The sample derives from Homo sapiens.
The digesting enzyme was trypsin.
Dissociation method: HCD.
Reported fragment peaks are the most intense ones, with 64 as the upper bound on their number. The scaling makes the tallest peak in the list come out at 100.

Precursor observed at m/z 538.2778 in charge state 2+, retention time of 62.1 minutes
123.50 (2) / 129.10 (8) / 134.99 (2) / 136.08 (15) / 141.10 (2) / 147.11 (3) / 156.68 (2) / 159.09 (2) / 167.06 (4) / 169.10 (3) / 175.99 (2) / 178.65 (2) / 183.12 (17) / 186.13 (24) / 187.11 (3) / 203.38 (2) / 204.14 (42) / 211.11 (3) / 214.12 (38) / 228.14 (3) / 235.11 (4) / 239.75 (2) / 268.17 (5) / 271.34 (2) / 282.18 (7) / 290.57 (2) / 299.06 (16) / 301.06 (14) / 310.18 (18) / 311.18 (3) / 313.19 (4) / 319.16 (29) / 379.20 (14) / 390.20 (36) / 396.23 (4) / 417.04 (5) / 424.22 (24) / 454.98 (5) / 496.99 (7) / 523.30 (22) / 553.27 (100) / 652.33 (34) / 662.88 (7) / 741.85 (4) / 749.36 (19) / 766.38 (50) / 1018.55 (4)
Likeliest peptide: [Gln->pyro-Glu]-QVVNVYADGK (almost certain, 99%)
PTMs: cyclisation to pyroglutamate on the N-terminus; Precursor mass error: +6.0 ppm; Intensity explained: 81%; Cleavages seen: 8 of 9; Stretches of unproven order: Q1-V2
Annotated peaks:
553.27,y5
766.38,y7
204.14,y2
214.12,int. VN
390.20,y4
652.33,y6
319.16,y3
424.22,b4
186.13,y2-H2O
523.30,b5
749.36,y7-NH3
310.18,b3
183.12,a2
136.08,immonium Y
129.10,y1-H2O
282.18,a3
396.23,a4
313.19,int. VVN
235.11,int. YA
147.11,y1
211.11,b2
187.11,y2-NH3